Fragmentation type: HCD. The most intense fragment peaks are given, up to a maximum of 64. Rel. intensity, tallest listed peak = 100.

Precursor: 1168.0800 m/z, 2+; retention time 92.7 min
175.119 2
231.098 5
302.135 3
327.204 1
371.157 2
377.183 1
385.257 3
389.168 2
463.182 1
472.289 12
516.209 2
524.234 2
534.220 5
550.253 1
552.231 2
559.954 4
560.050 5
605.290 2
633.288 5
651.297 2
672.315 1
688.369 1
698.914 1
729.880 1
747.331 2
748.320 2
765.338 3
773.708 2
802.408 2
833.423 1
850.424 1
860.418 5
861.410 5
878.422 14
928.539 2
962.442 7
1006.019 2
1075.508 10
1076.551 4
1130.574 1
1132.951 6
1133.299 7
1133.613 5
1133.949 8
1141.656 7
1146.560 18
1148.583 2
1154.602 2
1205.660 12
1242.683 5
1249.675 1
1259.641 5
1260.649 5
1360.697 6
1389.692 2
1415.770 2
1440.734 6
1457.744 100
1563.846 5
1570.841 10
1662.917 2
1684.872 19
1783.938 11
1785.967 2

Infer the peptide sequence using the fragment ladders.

A precursor at m/z 1168.0800 with charge 2+ means a neutral mass of 2334.145 Da.

From the C-terminus, the y series, with water plus one proton (19.018) as its origin:
y1 175.119: +156.101 = R
y3 385.257: +210.138 = a mass that would fit L/I + P
y4 472.289: +87.032 = S
y6 688.369: +216.080 = a mass that would fit D + T, or E + S
y7 802.408: +114.039 = N
y8 962.442: +160.034 = C(+57.02)
y10 1146.560: +184.118 = a mass that would fit A + L/I
y11 1259.641: +113.081 = L/I
y12 1360.697: +101.056 = T
y13 1457.744: +97.047 = P
y14 1570.841: +113.097 = L/I
y15 1684.872: +114.031 = N
y16 1783.938: +99.066 = V
MH+ exceeds the last y ion by 551.21, corresponding to residues left unassigned

With a proton (1.007) as the starting point, the b ladder from the N-terminus reads:
b2 231.098: +230.091 = a mass that would fit E + T, or M + V
b3 302.135: +71.037 = A
b4 389.168: +87.033 = S
b5 552.231: +163.063 = Y
b6 651.297: +99.066 = V
b7 765.338: +114.041 = N
b8 878.422: +113.084 = L/I
b 1260.649: +382.227 = residues left unassigned

From b 1260.649, y 1146.560 and the neutral mass: 71.05 = A
From b 1260.649, y 962.442 and the neutral mass: 113.07 = L/I

Reading, N- to C-terminus: [230.091]ASYVNLPTLALC[+57.0215]N[216.080]S[210.138]R (unresolved stretches are given as masses). Read L as L or I.

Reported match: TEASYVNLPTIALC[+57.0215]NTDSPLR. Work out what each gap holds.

The gap of 230.091 is TE, calculated 230.090.
The gap of 216.080 is TD, calculated 216.075.
The gap of 210.138 is PL, calculated 210.137.
Calculated mass 2334.153 Da; observed 2334.145 Da.

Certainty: secure, 99%
Annotation: 175.119 y1, 385.257 y3, 472.289 y4, 688.369 y6, 802.408 y7, 962.442 y8, 1146.560 y10, 1259.641 y11, 1360.697 y12, 1457.744 y13, 1570.841 y14, 1684.872 y15, 1783.938 y16, 231.098 b2, 302.135 b3, 389.168 b4, 552.231 b5, 651.297 b6, 765.338 b7, 878.422 b8, 1260.649 b12, 371.157 b4-H2O, 534.220 b5-H2O, 633.288 b6-H2O, 747.331 b7-H2O, 748.320 b7-NH3, 860.418 b8-H2O, 524.234 a5, 327.204 internal-VNL, 377.183 internal-YVN